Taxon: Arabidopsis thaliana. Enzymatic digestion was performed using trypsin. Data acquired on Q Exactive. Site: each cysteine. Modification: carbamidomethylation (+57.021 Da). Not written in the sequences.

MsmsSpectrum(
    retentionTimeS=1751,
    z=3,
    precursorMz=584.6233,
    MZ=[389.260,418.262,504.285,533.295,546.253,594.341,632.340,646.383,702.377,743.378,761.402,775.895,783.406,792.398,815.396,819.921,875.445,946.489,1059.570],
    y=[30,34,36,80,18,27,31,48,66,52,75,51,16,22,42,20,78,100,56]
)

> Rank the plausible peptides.
1. NSM(+15.99)SEKLANDIDTAVK (firm, 99%)

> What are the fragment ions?
418.262 = y4 | 533.295 = y5 | 646.383 = y6 | 761.402 = y7 | 875.445 = y8 | 946.489 = y9 | 1059.570 = y10 | 594.341 = y11^2 | 702.377 = y13^2 | 775.895 = y14^2

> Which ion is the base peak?
The peak at m/z 946.489 comes from y9, that is, the last 9 residues (ANDIDTAVK), charge 1+.

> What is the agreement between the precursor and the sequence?
m/z calculated: 584.6209. Resulting error: +4.2 ppm.